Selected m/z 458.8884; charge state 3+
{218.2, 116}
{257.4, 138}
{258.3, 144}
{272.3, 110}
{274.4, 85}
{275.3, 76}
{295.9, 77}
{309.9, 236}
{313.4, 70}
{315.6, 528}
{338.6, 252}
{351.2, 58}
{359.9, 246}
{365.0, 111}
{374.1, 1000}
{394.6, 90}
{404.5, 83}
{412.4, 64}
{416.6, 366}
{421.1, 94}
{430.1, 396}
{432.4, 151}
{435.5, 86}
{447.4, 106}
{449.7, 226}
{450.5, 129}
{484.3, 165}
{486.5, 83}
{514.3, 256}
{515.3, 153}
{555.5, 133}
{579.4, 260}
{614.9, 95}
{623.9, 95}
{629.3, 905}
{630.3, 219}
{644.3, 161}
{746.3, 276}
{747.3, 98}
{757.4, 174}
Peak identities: 218.2 is y2; 629.3 is y6; 315.6 is y6(2+); 757.4 is y8; 555.5 is y12(2+); 623.9 is y13(2+); 416.6 is y13(3+); 435.5 is y14(3+); 274.4 is b6(2+); 309.9 is b7(2+); 746.3 is b9; 374.1 is b9(2+); 486.5 is b11(2+); 579.4 is b13(2+); 514.3 is y5-18; 614.9 is b14(2+) or y13-18(2+); 630.3 is y6 M+1; 747.3 is b9 M+1
Suggested sequence: AGHSHGAGAPQGEAK
Confidence: very strong
Other candidates: none found
Mods: none | Chemical formula: C56H87N21O20 | Precursor error: -0.2 ppm | Cleavages seen: 8 of 14 | Precursor neutral mass: 1373.643 Da | Order not fixed by the main ion series: S4-G6, G8-A9, P10-Q11, G12-E13, A14-K15

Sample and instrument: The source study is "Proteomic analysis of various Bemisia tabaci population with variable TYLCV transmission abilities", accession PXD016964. This sample is of Bemisia tabaci origin. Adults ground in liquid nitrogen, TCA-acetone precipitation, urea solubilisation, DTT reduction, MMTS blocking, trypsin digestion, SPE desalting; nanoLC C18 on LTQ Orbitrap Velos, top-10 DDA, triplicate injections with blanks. Recorded for this sample: material: whole adult insects; medium: cotton seedlings. Proteins were digested with trypsin. Note that the instrument was LTQ Orbitrap Velos. Fragment masses are of low resolution, good to about 0.5 m/z.